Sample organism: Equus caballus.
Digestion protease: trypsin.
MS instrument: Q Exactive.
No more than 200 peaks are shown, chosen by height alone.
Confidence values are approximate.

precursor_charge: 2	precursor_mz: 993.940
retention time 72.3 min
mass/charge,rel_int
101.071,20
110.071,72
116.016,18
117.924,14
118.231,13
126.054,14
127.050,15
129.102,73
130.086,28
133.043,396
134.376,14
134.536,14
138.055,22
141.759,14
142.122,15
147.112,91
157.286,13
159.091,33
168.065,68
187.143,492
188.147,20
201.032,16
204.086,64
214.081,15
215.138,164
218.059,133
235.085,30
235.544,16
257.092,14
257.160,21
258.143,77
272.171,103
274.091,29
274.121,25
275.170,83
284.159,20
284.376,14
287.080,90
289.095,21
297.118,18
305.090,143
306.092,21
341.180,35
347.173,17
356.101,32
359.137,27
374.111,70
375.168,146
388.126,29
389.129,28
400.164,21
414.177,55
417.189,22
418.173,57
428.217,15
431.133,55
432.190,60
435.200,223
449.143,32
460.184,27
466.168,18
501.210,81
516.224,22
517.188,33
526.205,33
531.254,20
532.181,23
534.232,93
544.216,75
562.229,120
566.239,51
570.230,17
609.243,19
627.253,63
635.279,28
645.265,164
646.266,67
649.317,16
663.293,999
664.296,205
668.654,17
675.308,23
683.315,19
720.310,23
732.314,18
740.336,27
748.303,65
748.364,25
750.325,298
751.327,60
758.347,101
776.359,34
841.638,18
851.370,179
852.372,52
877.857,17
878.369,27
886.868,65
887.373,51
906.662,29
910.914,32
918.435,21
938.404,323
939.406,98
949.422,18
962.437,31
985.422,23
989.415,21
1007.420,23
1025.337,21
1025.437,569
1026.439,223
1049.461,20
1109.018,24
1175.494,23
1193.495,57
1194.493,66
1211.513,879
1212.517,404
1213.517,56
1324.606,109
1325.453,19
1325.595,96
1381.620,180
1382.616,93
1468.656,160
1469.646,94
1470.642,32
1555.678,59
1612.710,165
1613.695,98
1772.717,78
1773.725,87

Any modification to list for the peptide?
Yes. On the peptide: carbamidomethylation on C3 and carbamidomethylation on C16.

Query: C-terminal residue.
Lysine, i.e. K.

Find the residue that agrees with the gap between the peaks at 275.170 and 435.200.
Peak-to-peak difference 160.030; matches cysteine (C) with carbamidomethylation, residue mass 160.031.

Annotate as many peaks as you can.
ion	m/z
imm(Q)	101.07
y1-H2O	129.10
y1-NH3	130.09
imm(C(cam))	133.04
y1	147.11
imm(W)	159.09
a2	187.14
a2 iso1	188.15
b2	215.14
int(C[Carbamidomethyl]G)	218.06
y2-H2O	257.16
y2-NH3	258.14
int(IC[Carbamidomethyl])	274.12
y2	275.17
int(C[Carbamidomethyl]GS-H2O)	287.08
int(C[Carbamidomethyl]Q)	289.10
int(C[Carbamidomethyl]GS)	305.09
int(C[Carbamidomethyl]GS) iso1	306.09
a3	347.17
b3	375.17
int(PMC[Carbamidomethyl])	389.13
b4-H2O	414.18
y3-H2O	417.19
y3-NH3	418.17
b4	432.19
y3	435.20
b5-H2O	501.21
int(PMC[Carbamidomethyl]Q)	517.19
y4	566.24
b7-H2O	645.27
b7-H2O iso1	646.27
y5	663.29
y5 iso1	664.30
y6-H2O	732.31
a8	748.36
y6	750.33
y6 iso1	751.33
b8-H2O	758.35
b8	776.36
y7	851.37
y7 iso1	852.37
y16-H2O 2+	877.86
y16 2+	886.87
y16 2+ iso1	887.37
y8	938.40
y8 iso1	939.41
b9	962.44
parent-NH3 2+	985.42
y9-H2O	1007.42
y9	1025.44
y9 iso1	1026.44
b10	1049.46
y10-H2O	1193.50
y10-NH3	1194.49
y10	1211.51
y10 iso1	1212.52
y10 iso2	1213.52
y11	1324.61
y12	1381.62
y12 iso1	1382.62
y13	1468.66
y14	1555.68
y15	1612.71

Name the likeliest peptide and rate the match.
TIC[Carbamidomethyl]GSSGIWSSTSPMC[Carbamidomethyl]QK
Chance of being right: 99%
Competing matches: none in contention